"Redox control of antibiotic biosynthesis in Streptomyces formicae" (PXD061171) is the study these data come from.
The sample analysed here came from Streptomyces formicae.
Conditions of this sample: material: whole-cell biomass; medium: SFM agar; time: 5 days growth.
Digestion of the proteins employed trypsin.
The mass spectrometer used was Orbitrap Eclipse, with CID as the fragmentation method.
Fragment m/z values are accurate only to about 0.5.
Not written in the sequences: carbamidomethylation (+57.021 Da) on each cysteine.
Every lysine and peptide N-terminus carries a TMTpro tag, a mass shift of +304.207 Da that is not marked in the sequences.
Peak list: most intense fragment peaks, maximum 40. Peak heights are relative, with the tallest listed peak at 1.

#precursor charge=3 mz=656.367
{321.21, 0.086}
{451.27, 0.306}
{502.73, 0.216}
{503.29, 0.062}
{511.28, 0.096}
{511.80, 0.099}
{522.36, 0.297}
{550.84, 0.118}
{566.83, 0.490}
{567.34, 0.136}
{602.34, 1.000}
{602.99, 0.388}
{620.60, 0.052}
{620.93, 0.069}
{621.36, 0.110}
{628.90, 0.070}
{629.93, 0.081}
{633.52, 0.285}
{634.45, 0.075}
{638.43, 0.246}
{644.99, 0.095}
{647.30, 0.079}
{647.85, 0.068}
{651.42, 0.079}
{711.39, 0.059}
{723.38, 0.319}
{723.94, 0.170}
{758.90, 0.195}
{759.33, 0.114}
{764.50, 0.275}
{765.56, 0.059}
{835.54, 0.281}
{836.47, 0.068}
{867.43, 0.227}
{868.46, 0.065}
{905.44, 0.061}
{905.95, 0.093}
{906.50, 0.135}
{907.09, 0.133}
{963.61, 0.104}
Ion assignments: y1 451.27; y2 522.36; y3 651.42; y4 764.50; y5 835.54; y6 963.61; y7^2 550.84; y9^2 628.90; b3 711.39; b5 867.43; b6^2 502.73; b7^2 566.83; b8^2 602.34; b10^2 723.38; b11^2 758.90; y4 iso1 765.56; y5 iso1 836.47; b5 iso1 868.46
Top hit: YNEGVHQAIEAK
ID confidence: 0.99
Mods: only the fixed ones; Elemental formula: C75[13C]14H141N19[15N]4O26; Monoisotopic mass: 1966.0769 Da; Share of listed intensity explained: 61%; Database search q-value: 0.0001; Protein: Protein translocase subunit SecA (secA, A0A291QH65); Location: 376-387; Organism: Streptomyces formicae; Residues the ladder does not order: Y1-E3, G4-V5